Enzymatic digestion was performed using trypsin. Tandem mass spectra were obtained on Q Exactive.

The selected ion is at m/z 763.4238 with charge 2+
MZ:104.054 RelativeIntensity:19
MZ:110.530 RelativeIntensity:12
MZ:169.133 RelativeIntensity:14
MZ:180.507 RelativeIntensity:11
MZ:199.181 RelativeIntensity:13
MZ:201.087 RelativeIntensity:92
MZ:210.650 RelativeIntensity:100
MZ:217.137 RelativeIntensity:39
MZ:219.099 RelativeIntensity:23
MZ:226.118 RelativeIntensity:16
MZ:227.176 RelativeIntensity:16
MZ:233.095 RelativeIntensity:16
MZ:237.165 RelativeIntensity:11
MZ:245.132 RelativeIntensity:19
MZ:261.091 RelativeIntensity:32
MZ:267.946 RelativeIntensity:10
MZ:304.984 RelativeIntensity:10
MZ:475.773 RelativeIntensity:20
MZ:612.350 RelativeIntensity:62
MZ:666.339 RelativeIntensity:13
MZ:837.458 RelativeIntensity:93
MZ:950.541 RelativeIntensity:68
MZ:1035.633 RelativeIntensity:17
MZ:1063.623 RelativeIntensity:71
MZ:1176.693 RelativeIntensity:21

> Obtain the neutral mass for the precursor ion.
Mass (neutral) 1524.833 Da, computed as (m/z − 1.00728) × 2.

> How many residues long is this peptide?
13 residues in total.

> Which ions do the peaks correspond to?
y2 +EA (219.099), b5 (612.350), b7 +PQ (837.458), b8 +L (950.541), b8++ (475.773), b9 +I (1063.623), b10 +L (1176.693), y2-H2O (201.087), a9 (1035.633), internal LL-CO (199.181), internal LM-CO (217.137), internal PQ (226.118), internal LL (227.176), internal ME-CO (233.095), internal LM (245.132), internal ME (261.091), imm(M) (104.054)

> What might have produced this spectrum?
  RLLNDPQLILMEA (confidence 99%)

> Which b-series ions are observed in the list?
b5, b7, b8, b9 and b10.